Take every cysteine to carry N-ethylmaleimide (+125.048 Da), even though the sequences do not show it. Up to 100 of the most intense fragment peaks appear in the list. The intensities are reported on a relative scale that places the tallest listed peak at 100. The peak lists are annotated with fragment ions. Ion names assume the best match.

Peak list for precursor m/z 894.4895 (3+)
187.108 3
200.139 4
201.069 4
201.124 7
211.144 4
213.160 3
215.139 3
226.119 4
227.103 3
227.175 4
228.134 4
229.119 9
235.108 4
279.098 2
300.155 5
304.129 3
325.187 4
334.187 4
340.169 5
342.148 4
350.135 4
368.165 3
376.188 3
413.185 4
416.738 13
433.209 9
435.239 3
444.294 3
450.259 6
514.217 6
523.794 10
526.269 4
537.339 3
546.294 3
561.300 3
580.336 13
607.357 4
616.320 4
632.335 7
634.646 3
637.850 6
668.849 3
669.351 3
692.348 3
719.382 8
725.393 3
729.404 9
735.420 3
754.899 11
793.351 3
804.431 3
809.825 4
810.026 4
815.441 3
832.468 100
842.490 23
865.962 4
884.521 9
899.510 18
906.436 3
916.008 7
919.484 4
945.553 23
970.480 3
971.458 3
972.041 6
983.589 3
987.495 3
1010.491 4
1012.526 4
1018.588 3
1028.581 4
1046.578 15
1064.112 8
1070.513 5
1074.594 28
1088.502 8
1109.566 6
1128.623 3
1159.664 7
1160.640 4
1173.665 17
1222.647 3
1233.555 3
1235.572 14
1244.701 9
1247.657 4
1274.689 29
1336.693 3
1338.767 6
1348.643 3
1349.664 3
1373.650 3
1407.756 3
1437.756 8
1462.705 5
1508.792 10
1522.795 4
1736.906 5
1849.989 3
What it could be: unidentified
Precursor neutral mass: 2680.447 Da

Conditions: The biological material was derived from Drosophila melanogaster. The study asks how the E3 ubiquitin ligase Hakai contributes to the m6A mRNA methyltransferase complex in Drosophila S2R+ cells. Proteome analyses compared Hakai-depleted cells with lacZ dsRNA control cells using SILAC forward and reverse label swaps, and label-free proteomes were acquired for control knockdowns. Sample details: strain: S2R+; material: cells; genotype: control knockdown (lacZ dsRNA). Peptides were produced with trypsin as the protease. The measurements used Q Exactive Plus as the mass spectrometer and HCD for fragmentation.